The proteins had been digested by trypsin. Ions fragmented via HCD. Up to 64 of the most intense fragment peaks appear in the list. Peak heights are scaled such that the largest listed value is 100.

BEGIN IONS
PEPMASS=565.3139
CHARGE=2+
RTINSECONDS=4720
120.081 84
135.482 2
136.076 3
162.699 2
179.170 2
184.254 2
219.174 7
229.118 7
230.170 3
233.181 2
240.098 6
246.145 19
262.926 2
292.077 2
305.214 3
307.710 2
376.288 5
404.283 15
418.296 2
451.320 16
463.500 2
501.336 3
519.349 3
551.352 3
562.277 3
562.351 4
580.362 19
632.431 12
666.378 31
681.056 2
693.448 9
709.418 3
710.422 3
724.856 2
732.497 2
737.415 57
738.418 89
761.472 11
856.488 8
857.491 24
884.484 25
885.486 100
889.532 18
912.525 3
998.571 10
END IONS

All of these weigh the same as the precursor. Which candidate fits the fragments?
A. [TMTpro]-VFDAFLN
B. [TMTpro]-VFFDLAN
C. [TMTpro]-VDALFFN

The answer is A, [TMTpro]-VFDAFLN. b and y ions matched: 6 for A, 2 for B and 1 for C.

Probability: 95%
Assignments:
- imm F, 120.081
- b4, 737.415
- b3, 666.378
- b5, 884.484
- y2, 246.145
- b1, 404.283
- a5, 856.488
- y2-NH3, 229.118
- a1, 376.288
- tag ion, 305.214
- a4, 709.418
- b2, 551.352